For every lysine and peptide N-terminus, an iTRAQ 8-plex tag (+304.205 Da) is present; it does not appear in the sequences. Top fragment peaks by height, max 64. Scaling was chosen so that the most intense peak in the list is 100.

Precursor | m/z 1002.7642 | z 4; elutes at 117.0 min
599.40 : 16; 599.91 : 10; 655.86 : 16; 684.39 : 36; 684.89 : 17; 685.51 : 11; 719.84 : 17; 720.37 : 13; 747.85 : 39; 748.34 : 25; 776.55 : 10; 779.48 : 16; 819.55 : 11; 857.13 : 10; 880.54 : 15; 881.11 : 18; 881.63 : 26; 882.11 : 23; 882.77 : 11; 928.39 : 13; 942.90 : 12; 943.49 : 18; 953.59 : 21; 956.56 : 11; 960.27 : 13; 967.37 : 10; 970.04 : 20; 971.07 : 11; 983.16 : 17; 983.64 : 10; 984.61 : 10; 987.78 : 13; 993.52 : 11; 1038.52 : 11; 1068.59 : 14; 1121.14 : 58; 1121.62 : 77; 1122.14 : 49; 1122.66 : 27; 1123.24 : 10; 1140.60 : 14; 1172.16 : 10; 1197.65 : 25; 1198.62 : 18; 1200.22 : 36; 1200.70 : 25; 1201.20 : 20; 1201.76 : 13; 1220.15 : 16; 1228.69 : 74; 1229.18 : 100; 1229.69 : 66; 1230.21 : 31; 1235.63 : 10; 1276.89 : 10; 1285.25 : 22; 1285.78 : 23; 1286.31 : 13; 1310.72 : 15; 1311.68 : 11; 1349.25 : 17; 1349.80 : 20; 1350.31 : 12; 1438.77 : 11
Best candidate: FGQAATMEGIGAIGGTPPAFNRPAPGAEFAPN[Deamidated]KR
Confidence: 0.50
Close rivals: FGQAATMEGIGAIGGTPPAFN[Deamidated]RPAPGAEFAPNKR (confidence 0.15); FGQAATMEGIGAIGGTPPAFNRPAPGAEFAPNKR selected as M+1 (confidence 0.10)
Assignments for the first candidate: y4 (819.55), y18^2+ (1121.62), y18^3+ (748.34), y19^2+ (1172.16), y20^2+ (1200.70), y21^2+ (1229.18), y22^2+ (1285.78), b5 (779.48), b6 (880.54), b8 (1140.60), b9 (1197.65), b10 (1310.72), b11^2+ (684.39), b12 (1438.77), b7-H2O (993.52), y24^2+ or b11-H2O (1349.80), b9 iso1 (1198.62), b10 iso1 (1311.68)

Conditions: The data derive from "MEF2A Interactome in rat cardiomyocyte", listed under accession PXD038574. The specimen is from Rattus norvegicus. Sample details: strain: Sprague Dawley; material: primary neonatal cardiomyocytes; treatment: anti-Flag immunoprecipitation; medium: DMEM/F12 with 10% fetal bovine serum; mixed conditions: 3 Flag-MEF2A transfected and 3 non-transfected control IPs. Digestion was done with trypsin. How were the spectra acquired? On Orbitrap Fusion, using CID. MS2 resolution: low (0.5 m/z tolerance).